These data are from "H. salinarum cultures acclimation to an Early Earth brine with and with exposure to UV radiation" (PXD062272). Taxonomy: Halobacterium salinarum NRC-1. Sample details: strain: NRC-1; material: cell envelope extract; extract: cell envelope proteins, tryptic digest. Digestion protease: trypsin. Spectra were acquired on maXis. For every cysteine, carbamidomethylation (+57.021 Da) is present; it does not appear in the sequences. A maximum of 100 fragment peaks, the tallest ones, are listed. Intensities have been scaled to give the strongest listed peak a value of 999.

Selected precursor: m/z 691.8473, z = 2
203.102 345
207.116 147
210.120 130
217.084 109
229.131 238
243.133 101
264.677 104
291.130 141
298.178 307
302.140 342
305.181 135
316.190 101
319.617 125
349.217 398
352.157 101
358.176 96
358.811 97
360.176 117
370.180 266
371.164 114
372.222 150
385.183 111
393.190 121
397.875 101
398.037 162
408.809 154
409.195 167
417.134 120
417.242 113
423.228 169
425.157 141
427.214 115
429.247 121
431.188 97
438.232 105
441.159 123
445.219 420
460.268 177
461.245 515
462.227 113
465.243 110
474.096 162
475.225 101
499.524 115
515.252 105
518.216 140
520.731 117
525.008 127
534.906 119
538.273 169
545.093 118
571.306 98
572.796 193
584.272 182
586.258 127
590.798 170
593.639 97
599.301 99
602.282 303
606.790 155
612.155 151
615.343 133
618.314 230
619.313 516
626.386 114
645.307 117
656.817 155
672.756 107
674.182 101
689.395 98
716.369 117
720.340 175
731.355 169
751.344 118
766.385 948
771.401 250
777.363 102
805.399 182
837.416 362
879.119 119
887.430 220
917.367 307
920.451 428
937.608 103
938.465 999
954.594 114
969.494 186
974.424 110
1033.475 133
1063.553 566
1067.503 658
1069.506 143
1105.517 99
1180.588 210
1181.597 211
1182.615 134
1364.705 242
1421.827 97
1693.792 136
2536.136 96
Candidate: TTLETAFSAGQTR
Est. probability: 99%
Mods: none | Precursor mass error: -2.7 ppm | Explained intensity: 34% | Cleavages seen: 7 of 12 | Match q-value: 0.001 | Observed mass: 1381.680 Da | Order taken from the database: S8-A9, G10-R13
Annotated peaks: 938.465 is y9; 766.385 is y7; 1067.503 is y10; 619.313 is y6; 461.245 is y4; 920.451 is y9-H2O; 837.416 is y8; 203.102 is b2; 298.178 is b3-H2O; 602.282 is y6-NH3; 1181.597 is y11 isotope; 1180.588 is y11; 590.798 is y11 2+; 427.214 is b4-H2O; 515.252 is y5-NH3; 316.190 is b3; 599.301 is b6-H2O